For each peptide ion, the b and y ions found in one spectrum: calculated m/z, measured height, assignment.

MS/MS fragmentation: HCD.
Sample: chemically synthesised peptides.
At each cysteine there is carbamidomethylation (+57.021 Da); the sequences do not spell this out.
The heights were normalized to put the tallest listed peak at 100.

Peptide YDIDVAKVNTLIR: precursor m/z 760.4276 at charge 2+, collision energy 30
	175.119=15 y(1)
	279.098=47 b(2)
	288.203=4 y(2)
	392.182=8 b(3)
	401.287=4 y(3)
	422.274=7 y(7)(2+)
	457.793=9 y(8)(2+)
	502.335=5 y(4)
	507.209=54 b(4)
	507.327=22 y(9)(2+)
	564.840=32 y(10)(2+)
	606.277=12 b(5)
	616.378=33 y(5)
	621.382=69 y(11)(2+)
	677.314=6 b(6)
	678.896=24 y(12)(2+)
	715.446=55 y(6)
	805.409=3 b(7)
	843.541=55 y(7)
	904.477=7 b(8)
	914.578=100 y(8)
	1013.647=27 y(9)
	1128.674=35 y(10)
	1232.652=2 b(11)
	1241.758=6 y(11)

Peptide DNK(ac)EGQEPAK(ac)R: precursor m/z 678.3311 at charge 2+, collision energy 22
	175.119=17 y(1)
	230.077=3 b(2)
	345.224=7 y(2)
	400.183=44 b(3)
	416.262=3 y(3)
	513.314=100 y(4)
	529.225=33 b(4)
	563.796=40 y(9)(2+)
	586.247=6 b(5)
	642.357=36 y(5)
	714.305=13 b(6)
	770.416=9 y(6)
	827.437=59 y(7)
	843.348=35 b(7)
	956.480=36 y(8)
	1011.438=2 b(9)
	1126.585=2 y(9)
	1181.543=7 b(10)

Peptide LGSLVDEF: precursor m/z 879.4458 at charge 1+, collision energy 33
	166.086=9 y(1)
	171.113=13 b(2)
	258.145=100 b(3)
	295.129=7 y(2)
	371.229=38 b(4)
	470.297=11 b(5)
	509.224=4 y(4)
	585.324=11 b(6)

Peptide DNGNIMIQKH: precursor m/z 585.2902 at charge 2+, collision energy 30
	156.077=74 y(1)
	230.077=54 b(2)
	284.172=26 y(2)
	287.099=29 b(3)
	401.142=43 b(4)
	412.230=31 y(3)
	470.755=51 y(8)(2+)
	507.755=11 b(9)(2+)
	514.226=41 b(5)
	525.314=39 y(4)
	527.777=38 y(9)(2+)
	656.355=100 y(5)
	769.439=35 y(6)
	883.482=19 y(7)
	940.503=28 y(8)

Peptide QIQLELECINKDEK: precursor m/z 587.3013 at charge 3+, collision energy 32
	147.113=32 y(1)
	242.150=45 b(2)
	276.155=100 y(2)
	317.164=3 y(5)(2+)
	370.208=7 b(3)
	373.706=4 y(6)(2+)
	391.182=22 y(3)
	453.721=29 y(7)(2+)
	483.293=1 b(4)
	518.242=28 y(8)(2+)
	519.277=14 y(4)
	574.784=64 y(9)(2+)
	612.335=4 b(5)
	633.320=51 y(5)
	639.306=67 y(10)(2+)
	695.848=72 y(11)(2+)
	742.874=7 b(12)(2+)
	746.404=28 y(6)
	759.877=30 y(12)(2+)
	807.396=3 b(13)(2+)
	816.419=4 y(13)(2+)
	906.435=43 y(7)
	1035.478=29 y(8)
	1148.562=17 y(9)
	1277.604=10 y(10)
	1390.688=3 y(11)